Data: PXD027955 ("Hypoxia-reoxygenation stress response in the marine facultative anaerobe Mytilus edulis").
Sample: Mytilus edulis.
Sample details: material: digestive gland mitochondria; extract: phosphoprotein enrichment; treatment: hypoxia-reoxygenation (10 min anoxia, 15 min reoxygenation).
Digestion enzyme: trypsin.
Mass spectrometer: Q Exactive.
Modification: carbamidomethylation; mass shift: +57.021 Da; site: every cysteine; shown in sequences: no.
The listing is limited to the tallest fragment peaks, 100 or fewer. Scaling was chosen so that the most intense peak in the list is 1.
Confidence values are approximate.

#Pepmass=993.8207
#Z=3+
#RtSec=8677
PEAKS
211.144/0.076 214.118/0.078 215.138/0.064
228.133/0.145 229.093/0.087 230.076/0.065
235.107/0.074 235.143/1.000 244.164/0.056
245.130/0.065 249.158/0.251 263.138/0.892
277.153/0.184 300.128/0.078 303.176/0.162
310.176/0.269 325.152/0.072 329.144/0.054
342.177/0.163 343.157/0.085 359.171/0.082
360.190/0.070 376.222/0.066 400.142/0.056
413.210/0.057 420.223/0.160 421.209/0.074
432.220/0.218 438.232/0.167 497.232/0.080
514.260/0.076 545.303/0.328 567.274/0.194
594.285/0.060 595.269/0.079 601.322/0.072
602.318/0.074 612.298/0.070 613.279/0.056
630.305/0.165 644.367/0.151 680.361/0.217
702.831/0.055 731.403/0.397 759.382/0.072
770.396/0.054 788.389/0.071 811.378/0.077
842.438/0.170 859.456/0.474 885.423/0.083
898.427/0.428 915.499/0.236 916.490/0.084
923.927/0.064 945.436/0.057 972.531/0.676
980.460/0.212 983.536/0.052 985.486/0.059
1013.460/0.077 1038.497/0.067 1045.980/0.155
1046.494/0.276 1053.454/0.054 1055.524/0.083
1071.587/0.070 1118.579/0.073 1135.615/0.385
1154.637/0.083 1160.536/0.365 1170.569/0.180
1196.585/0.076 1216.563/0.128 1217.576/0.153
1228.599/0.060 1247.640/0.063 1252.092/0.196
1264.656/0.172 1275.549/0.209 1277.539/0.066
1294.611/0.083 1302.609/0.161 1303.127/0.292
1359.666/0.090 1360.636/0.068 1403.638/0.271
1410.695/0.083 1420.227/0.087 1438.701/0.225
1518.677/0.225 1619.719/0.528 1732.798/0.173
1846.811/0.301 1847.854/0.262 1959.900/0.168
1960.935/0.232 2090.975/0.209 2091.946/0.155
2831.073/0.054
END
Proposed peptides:
* VYLTANNLMLNITDKDFDSMLEQYK (confidence 0.99)
Mods: none
Monoisotopic mass: 2978.4405 Da
Mass error: -0.1 ppm
Share of listed intensity explained: 48%
Species: Mytilus edulis
Neutral mass: 2978.440 Da
Order not fixed by the main ion series: V1-Y2, N6-L8, S19-M20, Y24-K25
Assigned peaks:
235.14	a2
263.14	b2
1619.72	y13
898.43	y7
1160.54	y9
1403.64	y11
310.18	y2
249.16	YL-CO internal
1518.68	y12
680.36	y5
980.46	y16 2+
2090.98	y17
1275.55	y10
1252.09	y21 2+
567.27	y4
277.15	YL internal
1732.80	y14
1959.90	y16
438.23	y3
342.18	NNL internal
1302.61	y22 2+
420.22	y3-H2O
1045.98	y17 2+
228.13	NL internal
1216.56	y20 2+
229.09	NN internal
359.17	NLM internal
300.13	ANN internal
1013.46	y8
421.21	y3-NH3
376.22	b3
245.13	b2-H2O
215.14	LT internal
923.93	y15 2+
1247.64	b11
413.21	ANNL internal